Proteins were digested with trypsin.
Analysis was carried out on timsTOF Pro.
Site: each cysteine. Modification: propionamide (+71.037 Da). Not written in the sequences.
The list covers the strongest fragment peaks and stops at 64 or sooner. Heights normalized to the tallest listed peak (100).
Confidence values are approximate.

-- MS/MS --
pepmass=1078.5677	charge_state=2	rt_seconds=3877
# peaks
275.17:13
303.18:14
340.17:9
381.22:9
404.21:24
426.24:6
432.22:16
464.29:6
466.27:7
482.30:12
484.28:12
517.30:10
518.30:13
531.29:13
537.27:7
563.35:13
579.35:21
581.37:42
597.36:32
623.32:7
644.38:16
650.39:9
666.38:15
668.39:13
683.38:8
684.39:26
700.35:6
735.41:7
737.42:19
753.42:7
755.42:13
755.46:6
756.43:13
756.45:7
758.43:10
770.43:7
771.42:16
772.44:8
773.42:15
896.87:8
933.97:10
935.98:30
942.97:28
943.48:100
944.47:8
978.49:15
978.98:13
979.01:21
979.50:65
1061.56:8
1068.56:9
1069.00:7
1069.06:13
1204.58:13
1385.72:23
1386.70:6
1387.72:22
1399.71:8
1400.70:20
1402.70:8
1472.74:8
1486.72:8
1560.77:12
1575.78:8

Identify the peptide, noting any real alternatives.
VVSPTISSPVCQEQLIEAGK
Estimated probability: 99%

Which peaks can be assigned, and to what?
* 979.50 = y(18)(2+)
* 597.36 = b(6)
* 935.98 = y(17)(2+)
* 684.39 = b(7)
* 404.21 = y(4)
* 1385.72 = y(12)
* 579.35 = b(6)-18
* 771.42 = b(8)
* 666.38 = b(7)-18
* 275.17 = y(3)
* 484.28 = b(5)
* 517.30 = y(5)
* 758.43 = y(7)
* 1472.74 = y(13)
* 753.42 = b(8)-18
* 466.27 = b(5)-18